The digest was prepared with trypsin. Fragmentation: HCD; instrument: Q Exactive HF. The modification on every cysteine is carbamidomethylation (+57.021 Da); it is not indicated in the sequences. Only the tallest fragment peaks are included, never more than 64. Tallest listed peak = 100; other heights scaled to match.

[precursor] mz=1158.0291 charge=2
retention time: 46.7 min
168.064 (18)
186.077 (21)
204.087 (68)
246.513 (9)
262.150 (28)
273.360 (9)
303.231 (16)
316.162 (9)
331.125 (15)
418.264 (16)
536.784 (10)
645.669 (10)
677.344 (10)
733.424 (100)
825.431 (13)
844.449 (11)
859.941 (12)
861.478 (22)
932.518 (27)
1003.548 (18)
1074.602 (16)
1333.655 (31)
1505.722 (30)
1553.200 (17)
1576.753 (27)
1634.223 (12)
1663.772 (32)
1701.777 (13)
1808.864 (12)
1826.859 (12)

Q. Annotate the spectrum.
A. 418.26 y4; 733.42 y7; 861.48 y8; 932.52 y9; 1003.55 y10; 1074.60 y11; 1333.66 y14; 1505.72 y16; 1576.75 y17; 1663.77 y18; 1826.86 y19; 331.13 b4; 844.45 y8-NH3; 1808.86 y19-H2O; 316.16 int(PAF)

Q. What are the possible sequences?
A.
#1 ASGDASYSAGDSGDAAAQPAFTGIK	confident

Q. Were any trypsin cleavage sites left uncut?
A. None were missed.

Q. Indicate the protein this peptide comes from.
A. Band 4.1-like protein 3 (EPB41L3, Q9Y2J2), residues 866 to 890.